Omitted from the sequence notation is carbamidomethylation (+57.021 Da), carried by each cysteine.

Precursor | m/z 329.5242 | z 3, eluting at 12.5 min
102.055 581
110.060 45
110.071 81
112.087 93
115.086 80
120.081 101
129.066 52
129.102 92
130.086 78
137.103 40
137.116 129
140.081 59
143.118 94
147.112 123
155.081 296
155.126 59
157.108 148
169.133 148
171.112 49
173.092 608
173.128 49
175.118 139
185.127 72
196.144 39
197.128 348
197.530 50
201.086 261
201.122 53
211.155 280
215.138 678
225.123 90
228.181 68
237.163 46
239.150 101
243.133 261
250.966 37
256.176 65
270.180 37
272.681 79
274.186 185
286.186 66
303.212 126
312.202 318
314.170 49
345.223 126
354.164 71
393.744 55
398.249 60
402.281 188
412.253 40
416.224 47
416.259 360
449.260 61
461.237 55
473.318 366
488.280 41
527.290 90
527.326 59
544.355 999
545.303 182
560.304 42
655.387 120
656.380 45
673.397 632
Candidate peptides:
* AELEAAVRK (very high, 99%)
Formula: C42H75N13O14; Precursor mass error: -4.9 ppm; Intensity explained: 47%; Bond coverage: 7 of 8; Species: Homo sapiens; Order not shown by the fragments: A1-E2
Ion assignments:
  544.355 y5
  673.397 y6
  173.092 a2
  102.055 immonium E
  473.318 y4
  201.086 b2
  402.281 y3
  303.212 y2
  147.112 y1
  655.387 y6-H2O
  112.087 immonium R-NH3
  129.102 y1-H2O
  272.681 y5++
  130.086 y1-NH3
  286.186 y2-NH3
  449.260 y8-H2O++
  398.249 internal AAVR
  527.326 y5-NH3
  393.744 y7++
  314.170 b3
  237.163 y4++

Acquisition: Sample origin: Homo sapiens. Sample conditions: strain: HEK293; material: cells; extract: total proteome; method: SILAC labelling; fraction: 12. Proteins were subjected to digestion with trypsin. Dissociation method: HCD.